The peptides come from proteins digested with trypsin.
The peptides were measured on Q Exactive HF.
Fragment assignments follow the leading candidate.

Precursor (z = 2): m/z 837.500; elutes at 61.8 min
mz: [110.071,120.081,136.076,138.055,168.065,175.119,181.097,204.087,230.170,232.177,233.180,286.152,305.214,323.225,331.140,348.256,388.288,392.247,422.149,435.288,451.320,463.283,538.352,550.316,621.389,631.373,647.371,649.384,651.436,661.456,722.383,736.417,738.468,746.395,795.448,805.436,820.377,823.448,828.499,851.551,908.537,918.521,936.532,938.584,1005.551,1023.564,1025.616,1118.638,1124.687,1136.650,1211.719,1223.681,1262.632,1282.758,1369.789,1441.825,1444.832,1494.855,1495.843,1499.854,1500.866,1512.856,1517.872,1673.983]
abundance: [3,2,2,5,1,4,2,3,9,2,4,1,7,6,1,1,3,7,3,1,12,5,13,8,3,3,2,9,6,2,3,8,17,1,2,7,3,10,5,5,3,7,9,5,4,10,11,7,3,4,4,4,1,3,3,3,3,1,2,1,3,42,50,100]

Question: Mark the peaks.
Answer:
- 451.320: y1 +K(tmtpro)
- 538.352: y2 +S
- 651.436: y3 +L
- 738.468: y4 +S
- 851.551: y5 +I
- 938.584: y6 +S
- 1025.616: y7 +S
- 1124.687: y8 +V
- 1211.719: y9 +S
- 1282.758: y10 +A
- 392.247: b1 +(tmtpro)-S
- 463.283: b2 +A
- 550.316: b3 +S
- 649.384: b4 +V
- 736.417: b5 +S
- 823.448: b6 +S
- 936.532: b7 +I
- 1023.564: b8 +S
- 1136.650: b9 +L
- 1223.681: b10 +S
- 631.373: b4-H2O
- 805.436: b6-H2O
- 918.521: b7-H2O
- 1005.551: b8-H2O
- 1118.638: b9-H2O
- 435.288: a2
- 621.389: a4
- 795.448: a6
- 908.537: a7
- 828.499: p-H2O^2
- 1673.983: p
- 305.214: intact tag

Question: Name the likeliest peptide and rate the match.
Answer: (tmtpro)-SASVSSISLSK(tmtpro)
Reliability: 0.99
Could also be: none found

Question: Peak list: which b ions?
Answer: b1, b2, b3, b4, b5, b6, b7, b8, b9 and b10.

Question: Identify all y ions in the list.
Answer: y1, y2, y3, y4, y5, y6, y7, y8, y9 and y10.